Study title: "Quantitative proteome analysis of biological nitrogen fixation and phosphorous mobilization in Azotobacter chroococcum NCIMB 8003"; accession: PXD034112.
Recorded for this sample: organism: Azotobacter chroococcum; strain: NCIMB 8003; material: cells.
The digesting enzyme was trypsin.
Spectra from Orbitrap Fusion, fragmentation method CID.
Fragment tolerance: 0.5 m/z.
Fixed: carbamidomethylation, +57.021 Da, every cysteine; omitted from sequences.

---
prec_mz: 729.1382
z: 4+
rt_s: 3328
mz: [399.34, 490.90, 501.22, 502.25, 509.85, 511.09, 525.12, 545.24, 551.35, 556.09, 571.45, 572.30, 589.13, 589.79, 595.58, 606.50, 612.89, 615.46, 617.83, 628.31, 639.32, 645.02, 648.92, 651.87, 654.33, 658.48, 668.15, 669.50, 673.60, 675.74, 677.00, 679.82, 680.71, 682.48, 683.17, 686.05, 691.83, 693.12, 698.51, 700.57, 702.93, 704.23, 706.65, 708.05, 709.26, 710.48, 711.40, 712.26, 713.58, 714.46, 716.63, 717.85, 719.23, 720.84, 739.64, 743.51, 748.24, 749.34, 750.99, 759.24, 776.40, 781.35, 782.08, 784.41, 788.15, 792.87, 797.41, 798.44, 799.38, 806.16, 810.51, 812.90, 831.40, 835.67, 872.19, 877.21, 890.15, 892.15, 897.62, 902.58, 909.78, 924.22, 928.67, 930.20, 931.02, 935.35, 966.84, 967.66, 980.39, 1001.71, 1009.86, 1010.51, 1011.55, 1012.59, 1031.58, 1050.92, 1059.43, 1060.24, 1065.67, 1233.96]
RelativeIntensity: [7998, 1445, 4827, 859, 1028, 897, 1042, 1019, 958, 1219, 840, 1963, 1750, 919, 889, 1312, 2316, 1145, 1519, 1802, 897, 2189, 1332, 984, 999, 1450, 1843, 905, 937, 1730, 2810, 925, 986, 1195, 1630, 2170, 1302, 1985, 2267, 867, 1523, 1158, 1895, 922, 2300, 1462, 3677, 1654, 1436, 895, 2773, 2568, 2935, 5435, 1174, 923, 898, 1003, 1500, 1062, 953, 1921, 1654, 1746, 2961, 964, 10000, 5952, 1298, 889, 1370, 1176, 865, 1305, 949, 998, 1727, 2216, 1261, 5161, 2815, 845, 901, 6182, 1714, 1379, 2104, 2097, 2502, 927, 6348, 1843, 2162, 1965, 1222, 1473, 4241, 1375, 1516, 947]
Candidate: KPAVEDVPVLEGQGAAGNAVDVPQAPEQK (confident)
Formula: C126H205N35O44
Calculated mass: 2912.4880 Da
Precursor mass error: +12.3 ppm
Explained intensity: 26%
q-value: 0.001
Peaks accounted for: 501.22: y4, 572.30: y5, 797.41: y7, 399.34: y7++, 1011.55: y9, 776.40: y16++, 902.58: b19++, 1009.86: b21++, 1059.43: b22++, 502.25: y4 isotope, 798.44: y7 isotope